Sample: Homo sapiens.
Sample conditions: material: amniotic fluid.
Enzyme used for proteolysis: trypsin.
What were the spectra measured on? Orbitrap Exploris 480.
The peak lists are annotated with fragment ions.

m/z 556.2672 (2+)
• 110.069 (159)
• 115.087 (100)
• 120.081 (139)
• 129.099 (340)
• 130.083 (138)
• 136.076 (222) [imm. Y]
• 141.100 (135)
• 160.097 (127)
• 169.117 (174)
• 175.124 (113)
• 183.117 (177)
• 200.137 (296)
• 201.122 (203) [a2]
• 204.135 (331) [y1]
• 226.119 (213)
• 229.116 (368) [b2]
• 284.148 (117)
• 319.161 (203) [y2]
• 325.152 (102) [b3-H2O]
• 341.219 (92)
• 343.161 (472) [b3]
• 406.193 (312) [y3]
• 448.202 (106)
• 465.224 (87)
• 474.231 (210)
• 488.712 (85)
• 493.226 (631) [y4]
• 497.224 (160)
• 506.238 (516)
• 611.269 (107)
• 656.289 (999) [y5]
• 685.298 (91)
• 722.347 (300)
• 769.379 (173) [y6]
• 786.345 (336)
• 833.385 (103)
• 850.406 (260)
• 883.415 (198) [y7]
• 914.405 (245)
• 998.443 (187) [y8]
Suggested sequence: LDNIYSSDK[Carbamidomethyl]
Confidence in the match: 55%
Not ruled out: LDNIYSSD[Carbamidomethyl]K (20%)
Localization is not certain.